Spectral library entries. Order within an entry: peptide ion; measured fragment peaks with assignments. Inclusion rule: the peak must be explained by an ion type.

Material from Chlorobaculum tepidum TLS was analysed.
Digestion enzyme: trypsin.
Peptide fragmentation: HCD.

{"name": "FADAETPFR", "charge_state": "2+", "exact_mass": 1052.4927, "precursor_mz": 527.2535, "mass": [187.071, 191.118, 219.113, 334.140, 402.214, 419.240, 520.289, 649.331, 720.368, 817.385, 835.395, 888.421, 906.432], "i": [6, 57, 29, 22, 16, 17, 32, 26, 44, 5, 100, 5, 45], "assignment": ["int. AD", "a2", "b2", "b3", "y3-NH3", "y3", "y4", "y5", "y6", "y7-H2O", "y7", "y8-H2O", "y8"]}
Confidence in the match: confident, 99%

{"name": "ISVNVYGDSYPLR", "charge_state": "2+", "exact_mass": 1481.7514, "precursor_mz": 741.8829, "mass": [186.123, 201.123, 214.118, 282.180, 301.150, 368.228, 385.255, 400.219, 414.234, 496.274, 635.349, 807.397, 1069.524, 1183.569], "i": [35, 83, 60, 24, 39, 33, 24, 24, 23, 25, 87, 100, 33, 58], "assignment": ["int. VN-CO", "b2", "int. VN", "b3-H2O", "int. SVN", "y3-NH3", "y3", "int. SVNV", "b4", "b5-NH3", "y5", "y7", "y9", "y10"]}
Confidence in the match: confident, 99%